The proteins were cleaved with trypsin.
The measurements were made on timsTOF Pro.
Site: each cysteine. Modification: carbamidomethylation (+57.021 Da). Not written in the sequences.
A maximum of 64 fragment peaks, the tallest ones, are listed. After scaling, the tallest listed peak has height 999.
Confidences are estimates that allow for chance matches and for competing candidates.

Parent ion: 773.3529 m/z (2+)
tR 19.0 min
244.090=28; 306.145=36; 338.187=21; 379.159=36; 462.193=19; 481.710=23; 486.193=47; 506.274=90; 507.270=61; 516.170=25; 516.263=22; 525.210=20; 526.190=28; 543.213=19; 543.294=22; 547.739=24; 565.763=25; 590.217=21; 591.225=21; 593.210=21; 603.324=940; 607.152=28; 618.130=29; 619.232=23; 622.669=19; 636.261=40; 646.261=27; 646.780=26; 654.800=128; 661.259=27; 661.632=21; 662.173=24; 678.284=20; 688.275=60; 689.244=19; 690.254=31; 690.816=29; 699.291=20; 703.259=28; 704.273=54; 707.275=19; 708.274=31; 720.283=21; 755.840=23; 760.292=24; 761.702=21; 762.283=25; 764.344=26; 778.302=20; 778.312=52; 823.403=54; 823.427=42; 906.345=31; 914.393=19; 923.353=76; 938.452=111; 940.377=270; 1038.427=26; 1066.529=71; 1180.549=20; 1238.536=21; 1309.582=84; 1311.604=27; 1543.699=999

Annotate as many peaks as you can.
338.19	y2+
506.27	y4+
603.32	y5+
823.40	y7+
1311.60	y12+
306.15	b3+
636.26	b6+
619.23	b6-NH3+
764.34	p-H2O++

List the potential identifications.
1) YAASDQSGYPPAYR - 0.99

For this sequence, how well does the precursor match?
Error in ppm: +1.1 (calculated m/z 773.3521).

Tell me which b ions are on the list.
b3 and b6.

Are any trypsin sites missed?
Count: 0.

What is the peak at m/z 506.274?
The signal at m/z 506.274 corresponds to y4+, namely the last 4 residues (PAYR), charge 1+.